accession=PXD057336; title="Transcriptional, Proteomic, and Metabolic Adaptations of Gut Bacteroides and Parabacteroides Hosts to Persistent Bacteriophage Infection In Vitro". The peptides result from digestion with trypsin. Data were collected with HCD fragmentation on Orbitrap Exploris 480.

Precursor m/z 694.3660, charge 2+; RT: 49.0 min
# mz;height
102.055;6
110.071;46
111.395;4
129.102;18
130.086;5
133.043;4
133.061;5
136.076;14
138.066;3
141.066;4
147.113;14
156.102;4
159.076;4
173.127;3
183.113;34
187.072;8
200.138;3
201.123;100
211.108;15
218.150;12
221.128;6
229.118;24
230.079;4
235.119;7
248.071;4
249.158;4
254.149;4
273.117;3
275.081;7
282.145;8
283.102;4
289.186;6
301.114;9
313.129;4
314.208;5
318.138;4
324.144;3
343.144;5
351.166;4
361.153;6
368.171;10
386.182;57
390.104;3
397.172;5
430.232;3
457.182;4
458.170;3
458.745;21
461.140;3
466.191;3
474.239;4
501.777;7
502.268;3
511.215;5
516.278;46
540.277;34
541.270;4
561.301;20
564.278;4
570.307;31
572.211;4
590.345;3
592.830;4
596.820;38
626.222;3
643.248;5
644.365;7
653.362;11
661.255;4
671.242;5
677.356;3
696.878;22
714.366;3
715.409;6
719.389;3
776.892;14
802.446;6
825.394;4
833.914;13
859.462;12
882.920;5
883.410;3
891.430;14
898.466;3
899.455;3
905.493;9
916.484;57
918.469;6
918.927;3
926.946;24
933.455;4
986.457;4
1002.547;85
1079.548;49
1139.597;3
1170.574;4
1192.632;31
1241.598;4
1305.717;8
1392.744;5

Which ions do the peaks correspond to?
y2-NH3 = 201.123, y10 = 1002.547, b3 = 386.182, Imm-H = 110.071, y11++ = 570.307, y11-H2O++ = 561.301, y1-H2O = 129.102, y1 = 147.113, y2 = 218.150, b3-H2O = 368.171, y9 = 905.493, y10++ = 501.777, Imm-E = 102.055, a2 = 221.128, y3 = 289.186, y1-NH3 = 130.086, b11 = 1170.574, b9 = 986.457, b10-H2O++ = 541.270, y2-H2O = 200.138, y7 = 719.389, y6 = 590.345, y11 = 1139.597

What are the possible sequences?
TFHPSVESTLAAK [very strong]
Likely also present: EVADNC(cam)SILYGGSAKPSNAK (3+), giving b2 = 229.118, y5 = 516.278, y7 = 715.409, y8 = 802.446, y9 = 859.462, y10 = 916.484, y11 = 1079.548, y12 = 1192.632, y13 = 1305.717, y14 = 1392.744